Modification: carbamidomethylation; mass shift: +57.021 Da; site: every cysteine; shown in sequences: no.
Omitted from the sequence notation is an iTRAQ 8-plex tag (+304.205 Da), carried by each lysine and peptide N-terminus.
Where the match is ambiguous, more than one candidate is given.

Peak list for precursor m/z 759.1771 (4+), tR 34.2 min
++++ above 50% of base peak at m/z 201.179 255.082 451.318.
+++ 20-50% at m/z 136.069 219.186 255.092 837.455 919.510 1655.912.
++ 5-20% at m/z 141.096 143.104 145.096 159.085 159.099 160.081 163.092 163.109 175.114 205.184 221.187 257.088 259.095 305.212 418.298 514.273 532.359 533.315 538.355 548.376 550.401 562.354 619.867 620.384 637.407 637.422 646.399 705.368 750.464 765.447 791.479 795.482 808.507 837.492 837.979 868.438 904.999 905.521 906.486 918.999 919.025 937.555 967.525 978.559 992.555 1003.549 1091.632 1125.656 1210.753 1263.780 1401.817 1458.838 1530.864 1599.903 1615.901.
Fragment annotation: y1 = 451.318, y3 = 637.422, b4 = 1125.656, b5++ = 619.867, b6 = 1401.817, b7 = 1458.838, b8++ = 765.447, b10++ = 837.455, b11++ = 918.999, y3-NH3 = 620.384, y6-H2O = 919.510, b9-NH3 = 1599.903, b10-H2O = 1655.912, cleaved tag = 305.212
Plausible peptides:
- KMQEIYGASGYFLEGNSVK: 98%
Mods: only the fixed ones | Molecular formula: C116[13C]21H217N32[15N]3O39S | Monoisotopic mass: 3032.6409 Da | Share of listed intensity explained: 32% | Bond coverage: 9 of 18 | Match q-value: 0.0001 | From protein: Xaa-Pro aminopeptidase P (Ahy_B05g079414, A0A444Z9S5) | Protein positions: 370-388 | Protein's organism: Arachis hypogaea | Order taken from the database: K1-E4, S9-G10, F12-N16, S17-V18

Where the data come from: The sample was taken from Arachis hypogaea. Sample conditions: run type: fraction series; material: shell; extract: high-pH reversed-phase peptide fraction; itraq channels: mixed treatment conditions. Enzymatic digestion was performed using trypsin. For these measurements the instrument was TripleTOF 5600.